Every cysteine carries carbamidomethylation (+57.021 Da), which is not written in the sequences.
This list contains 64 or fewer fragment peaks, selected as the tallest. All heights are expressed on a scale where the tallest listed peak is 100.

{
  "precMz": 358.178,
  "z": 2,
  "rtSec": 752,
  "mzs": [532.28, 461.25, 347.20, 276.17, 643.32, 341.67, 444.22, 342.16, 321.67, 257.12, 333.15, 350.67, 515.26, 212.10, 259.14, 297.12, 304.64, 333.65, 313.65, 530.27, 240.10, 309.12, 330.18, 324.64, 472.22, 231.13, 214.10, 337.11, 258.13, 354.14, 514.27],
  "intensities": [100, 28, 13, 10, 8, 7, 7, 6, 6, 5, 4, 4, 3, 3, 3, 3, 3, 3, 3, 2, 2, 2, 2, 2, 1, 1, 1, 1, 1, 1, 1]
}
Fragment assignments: -
Top candidate: no reliable match

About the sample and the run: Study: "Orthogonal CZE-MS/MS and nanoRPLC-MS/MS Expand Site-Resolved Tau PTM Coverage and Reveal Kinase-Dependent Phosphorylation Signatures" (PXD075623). organism=Homo sapiens. The digesting enzyme was trypsin. Mass spectrometer: Orbitrap Exploris 480. Fragmentation method: HCD.